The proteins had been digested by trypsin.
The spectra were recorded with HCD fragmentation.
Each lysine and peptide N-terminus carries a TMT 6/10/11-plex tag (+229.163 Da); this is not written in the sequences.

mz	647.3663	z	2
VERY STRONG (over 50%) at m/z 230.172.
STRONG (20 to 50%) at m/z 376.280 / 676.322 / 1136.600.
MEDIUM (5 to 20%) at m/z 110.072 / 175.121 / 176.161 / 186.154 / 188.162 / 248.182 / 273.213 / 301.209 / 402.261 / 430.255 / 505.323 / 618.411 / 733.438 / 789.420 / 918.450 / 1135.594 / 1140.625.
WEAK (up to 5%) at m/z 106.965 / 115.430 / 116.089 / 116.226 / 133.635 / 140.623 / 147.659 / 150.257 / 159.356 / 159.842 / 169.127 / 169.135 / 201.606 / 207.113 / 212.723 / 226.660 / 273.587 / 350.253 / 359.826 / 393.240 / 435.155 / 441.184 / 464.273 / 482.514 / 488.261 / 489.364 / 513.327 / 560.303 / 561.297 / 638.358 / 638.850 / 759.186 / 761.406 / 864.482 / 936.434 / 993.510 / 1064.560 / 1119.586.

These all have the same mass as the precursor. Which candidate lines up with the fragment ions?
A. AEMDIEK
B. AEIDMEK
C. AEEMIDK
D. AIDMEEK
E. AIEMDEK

A
Matched b and y ions per candidate: 11 for A, 7 for B, 6 for C, 5 for D and 5 for E.

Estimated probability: 0.99
Marked peaks: 230.172 (cleaved tag); 273.213 (a1); 301.209 (b1); 376.280 (y1); 402.261 (a2); 430.255 (b2); 488.261 (y6-H2O^2+); 505.323 (y2); 561.297 (b3); 618.411 (y3); 638.358 (prec-H2O^2+); 638.850 (prec-NH3^2+); 676.322 (b4); 733.438 (y4); 789.420 (b5); 864.482 (y5); 918.450 (b6); 993.510 (y6)